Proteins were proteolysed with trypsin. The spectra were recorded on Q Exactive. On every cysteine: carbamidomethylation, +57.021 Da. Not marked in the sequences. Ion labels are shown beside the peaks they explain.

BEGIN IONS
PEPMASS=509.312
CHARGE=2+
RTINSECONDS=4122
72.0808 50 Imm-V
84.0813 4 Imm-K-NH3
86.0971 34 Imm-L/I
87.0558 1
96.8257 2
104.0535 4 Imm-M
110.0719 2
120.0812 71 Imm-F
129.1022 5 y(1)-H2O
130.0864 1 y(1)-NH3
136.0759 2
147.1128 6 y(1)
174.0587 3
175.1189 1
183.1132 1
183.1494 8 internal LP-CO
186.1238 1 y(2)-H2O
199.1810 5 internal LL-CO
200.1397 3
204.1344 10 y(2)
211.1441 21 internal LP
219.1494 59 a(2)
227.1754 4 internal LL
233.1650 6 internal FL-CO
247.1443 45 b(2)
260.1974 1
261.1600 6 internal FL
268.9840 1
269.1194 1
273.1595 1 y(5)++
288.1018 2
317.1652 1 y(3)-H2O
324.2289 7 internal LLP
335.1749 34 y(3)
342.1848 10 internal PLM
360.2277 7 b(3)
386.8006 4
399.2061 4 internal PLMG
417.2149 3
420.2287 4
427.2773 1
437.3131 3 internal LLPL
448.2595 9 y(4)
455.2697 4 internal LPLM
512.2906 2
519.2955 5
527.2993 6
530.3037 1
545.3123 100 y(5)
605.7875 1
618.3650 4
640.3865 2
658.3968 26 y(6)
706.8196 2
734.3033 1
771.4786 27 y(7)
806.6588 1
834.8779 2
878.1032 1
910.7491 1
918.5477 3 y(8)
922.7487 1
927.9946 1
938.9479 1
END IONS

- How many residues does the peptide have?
  9 residues long.

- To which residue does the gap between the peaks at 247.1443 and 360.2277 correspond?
  gap=113.0834; residue=leucine or isoleucine (L/I); residue mass=113.0841

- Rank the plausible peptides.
  VFLLPLMGK [confident, 99%]